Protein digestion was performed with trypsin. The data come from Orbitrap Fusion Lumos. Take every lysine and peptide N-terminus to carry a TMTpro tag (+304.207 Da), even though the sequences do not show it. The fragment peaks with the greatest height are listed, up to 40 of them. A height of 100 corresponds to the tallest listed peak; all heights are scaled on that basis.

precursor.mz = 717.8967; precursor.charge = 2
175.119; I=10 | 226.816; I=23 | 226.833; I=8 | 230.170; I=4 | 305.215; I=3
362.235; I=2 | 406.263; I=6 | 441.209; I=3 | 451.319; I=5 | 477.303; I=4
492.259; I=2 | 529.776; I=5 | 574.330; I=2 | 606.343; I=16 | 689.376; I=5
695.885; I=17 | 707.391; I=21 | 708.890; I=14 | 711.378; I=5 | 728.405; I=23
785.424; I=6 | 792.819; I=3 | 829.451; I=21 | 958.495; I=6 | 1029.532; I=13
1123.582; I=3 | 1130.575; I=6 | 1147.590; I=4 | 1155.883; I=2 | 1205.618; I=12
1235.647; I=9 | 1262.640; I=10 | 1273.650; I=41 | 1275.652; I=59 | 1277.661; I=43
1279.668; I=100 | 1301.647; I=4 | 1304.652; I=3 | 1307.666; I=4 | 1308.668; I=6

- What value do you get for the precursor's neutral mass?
  In daltons, 1433.779, from (m/z − 1.00728) × 2.

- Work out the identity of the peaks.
  175.119: y1 | 574.330: y6 | 728.405: y8 | 829.451: y9 | 958.495: y10 | 1029.532: y11 | 406.263: b1 | 477.303: b2 | 606.343: b3 | 707.391: b4 | 1147.590: b10 | 711.378: y8-NH3 | 689.376: b4-H2O | 1130.575: b10-NH3 | 708.890: p-H2O^2 | 441.209: int(PGGTGA) | 305.215: intact tag

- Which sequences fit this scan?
  TAQ[Deamidated]TPGGTGALR
P(correct): 99%
Lower-ranked matches: none

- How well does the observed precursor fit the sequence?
  The theoretical value, m/z 717.8972, yields a relative error of -0.7 ppm.

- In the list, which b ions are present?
  b1, b2, b3, b4 and b10.

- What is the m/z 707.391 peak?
  Ion: b4. m/z: 707.391. Corresponds to the first 4 residues (TAQT), charge 1+.